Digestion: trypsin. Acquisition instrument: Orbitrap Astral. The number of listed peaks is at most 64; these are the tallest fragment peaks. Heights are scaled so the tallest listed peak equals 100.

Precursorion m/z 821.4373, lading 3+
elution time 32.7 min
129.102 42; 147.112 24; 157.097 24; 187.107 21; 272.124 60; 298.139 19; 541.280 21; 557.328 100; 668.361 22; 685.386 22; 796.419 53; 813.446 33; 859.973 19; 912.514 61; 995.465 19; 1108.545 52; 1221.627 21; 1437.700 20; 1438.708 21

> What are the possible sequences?
GVDVLEMHNLLTDIVQQPEALK (99%)

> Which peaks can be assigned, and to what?
557.328 (y5), 912.514 (y8), 272.124 (b3), 796.419 (y7-NH3), 1108.545 (b10), 129.102 (a2), 813.446 (y7), 157.097 (b2), 147.112 (y1), 685.386 (y6), 668.361 (y6-NH3), 1438.708 (b13 13C), 1221.627 (b11), 1437.700 (b13), 859.973 (y15++), 995.465 (b9), 298.139 (int PEA)